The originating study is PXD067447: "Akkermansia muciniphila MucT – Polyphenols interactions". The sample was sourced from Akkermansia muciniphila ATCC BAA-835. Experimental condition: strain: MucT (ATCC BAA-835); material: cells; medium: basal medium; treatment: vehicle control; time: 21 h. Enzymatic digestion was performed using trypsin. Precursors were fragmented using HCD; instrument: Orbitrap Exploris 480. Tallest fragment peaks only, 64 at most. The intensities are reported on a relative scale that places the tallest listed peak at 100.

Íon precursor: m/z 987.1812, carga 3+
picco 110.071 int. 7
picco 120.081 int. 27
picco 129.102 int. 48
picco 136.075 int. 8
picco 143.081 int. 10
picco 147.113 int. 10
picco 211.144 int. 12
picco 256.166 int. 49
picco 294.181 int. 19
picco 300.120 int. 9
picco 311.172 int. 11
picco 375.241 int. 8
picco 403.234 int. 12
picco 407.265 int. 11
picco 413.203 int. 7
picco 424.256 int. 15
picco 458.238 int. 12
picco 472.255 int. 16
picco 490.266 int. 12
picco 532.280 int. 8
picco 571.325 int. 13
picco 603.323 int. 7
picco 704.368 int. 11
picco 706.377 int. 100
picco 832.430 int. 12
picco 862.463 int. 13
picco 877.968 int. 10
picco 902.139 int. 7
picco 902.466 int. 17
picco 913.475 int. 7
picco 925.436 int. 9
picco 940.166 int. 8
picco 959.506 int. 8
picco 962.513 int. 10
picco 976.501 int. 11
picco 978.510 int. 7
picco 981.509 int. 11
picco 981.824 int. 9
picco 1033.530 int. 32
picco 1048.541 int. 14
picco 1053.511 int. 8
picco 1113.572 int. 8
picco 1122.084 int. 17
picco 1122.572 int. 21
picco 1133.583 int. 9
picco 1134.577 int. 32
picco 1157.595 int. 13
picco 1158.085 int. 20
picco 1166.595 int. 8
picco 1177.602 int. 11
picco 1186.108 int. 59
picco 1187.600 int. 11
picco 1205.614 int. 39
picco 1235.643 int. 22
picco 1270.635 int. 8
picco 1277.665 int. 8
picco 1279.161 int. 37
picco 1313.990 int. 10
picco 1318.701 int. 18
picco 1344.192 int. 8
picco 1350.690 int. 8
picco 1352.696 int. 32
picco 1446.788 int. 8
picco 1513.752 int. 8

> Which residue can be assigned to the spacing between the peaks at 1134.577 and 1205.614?
A difference of 71.037 is observed; it matches alanine (A), residue mass 71.037.

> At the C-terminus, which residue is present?
Lysine (K)

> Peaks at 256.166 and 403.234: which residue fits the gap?
The step is 147.068; phenylalanine (F) has residue mass 147.068 and matches it.

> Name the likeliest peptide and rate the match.
AAIFSVGAFGDKWYKIATGNGVPSDIFK (firm, 99%)

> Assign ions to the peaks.
- 147.113: y1
- 294.181: y2
- 407.265: y3
- 706.377: y6
- 862.463: y8
- 976.501: y9
- 1033.530: y10
- 1134.577: y11
- 1205.614: y12
- 1318.701: y13
- 1446.788: y14
- 962.513: y17 2+
- 1048.541: y19 2+
- 1122.084: y20 2+
- 1157.595: y21 2+
- 1186.108: y22 2+
- 1235.643: y23 2+
- 1279.161: y24 2+
- 1352.696: y25 2+
- 143.081: b2
- 256.166: b3
- 403.234: b4
- 490.266: b5
- 1350.690: b13
- 1513.752: b14
- 877.968: b16 2+
- 129.102: y1-H2O
- 1187.600: y12-H2O
- 1113.572: y20-NH3 2+
- 1177.602: y22-NH3 2+
- 1270.635: y24-NH3 2+
- 472.255: b5-H2O
- 571.325: b6-H2O
- 375.241: a4
- 981.509: precursor-NH3 3+
- 300.120: internal PSD
- 413.203: internal PSDI
- 120.081: Imm-F
- 136.075: Imm-Y

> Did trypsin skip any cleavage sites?
The enzyme failed to cut after K12 and K15, giving a count of 2.

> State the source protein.
Alanine--glyoxylate transaminase (Amuc_0703, B2UQ05), residues 77 to 104.

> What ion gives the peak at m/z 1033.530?
What appears at m/z 1033.530 is y10, namely the last 10 residues (GNGVPSDIFK), charge 1+.